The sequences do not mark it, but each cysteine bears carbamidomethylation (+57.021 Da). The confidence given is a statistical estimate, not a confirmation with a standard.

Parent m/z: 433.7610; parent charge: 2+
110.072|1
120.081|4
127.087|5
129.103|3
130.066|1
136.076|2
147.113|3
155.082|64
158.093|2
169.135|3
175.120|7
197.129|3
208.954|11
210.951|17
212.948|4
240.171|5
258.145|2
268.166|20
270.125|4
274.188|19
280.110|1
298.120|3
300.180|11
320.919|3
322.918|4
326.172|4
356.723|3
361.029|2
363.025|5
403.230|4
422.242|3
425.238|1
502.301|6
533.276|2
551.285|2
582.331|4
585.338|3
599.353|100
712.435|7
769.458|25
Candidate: PGLPVEVR 99%
Modifications: none | Formula: C39H67N11O11 | Theoretical neutral mass: 865.5022 Da | Precursor mass error: +6.1 ppm | Explained intensity: 79% | Bonds covered: 7 of 7 | Organism: Homo sapiens | Measured neutral mass: 865.507 Da
Annotation:
  175.120 y1
  274.188 y2
  403.230 y3
  502.301 y4
  599.353 y5
  300.180 y5++
  712.435 y6
  356.723 y6++
  769.458 y7
  155.082 b2
  268.166 b3
  158.093 y1-NH3
  582.331 y5-NH3
  127.087 a2
  240.171 a3
  169.135 internal-PV-CO
  197.129 internal-PV
  326.172 internal-PVE
  425.238 internal-PVEV

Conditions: The sample was obtained from Homo sapiens. For these spectra the fragmentation method was HCD.